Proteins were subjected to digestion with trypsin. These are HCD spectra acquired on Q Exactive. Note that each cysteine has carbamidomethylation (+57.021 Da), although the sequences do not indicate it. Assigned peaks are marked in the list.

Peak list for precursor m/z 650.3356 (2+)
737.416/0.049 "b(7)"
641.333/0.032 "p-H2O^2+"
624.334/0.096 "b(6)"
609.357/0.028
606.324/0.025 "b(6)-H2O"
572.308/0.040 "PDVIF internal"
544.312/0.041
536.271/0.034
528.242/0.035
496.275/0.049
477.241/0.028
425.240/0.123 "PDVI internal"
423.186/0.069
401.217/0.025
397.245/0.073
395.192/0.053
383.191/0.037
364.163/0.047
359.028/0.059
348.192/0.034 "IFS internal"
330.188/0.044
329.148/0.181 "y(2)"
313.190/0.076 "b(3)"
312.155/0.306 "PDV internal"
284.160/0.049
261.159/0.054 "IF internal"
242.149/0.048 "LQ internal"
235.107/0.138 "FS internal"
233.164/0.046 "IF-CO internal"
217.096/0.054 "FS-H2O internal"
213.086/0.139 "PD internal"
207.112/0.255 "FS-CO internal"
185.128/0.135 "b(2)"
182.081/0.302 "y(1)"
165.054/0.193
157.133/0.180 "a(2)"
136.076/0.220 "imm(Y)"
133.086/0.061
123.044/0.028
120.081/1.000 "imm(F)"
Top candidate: ALQPDVIFSFY 0.99
Formula: C64H90N12O17 | Monoisotopic mass: 1298.6547 Da | Error: +1.5 ppm | Cleavages seen: 6 of 10 | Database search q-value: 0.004 | Residues the ladder does not order: A1-L2, P4-V6, F8-S9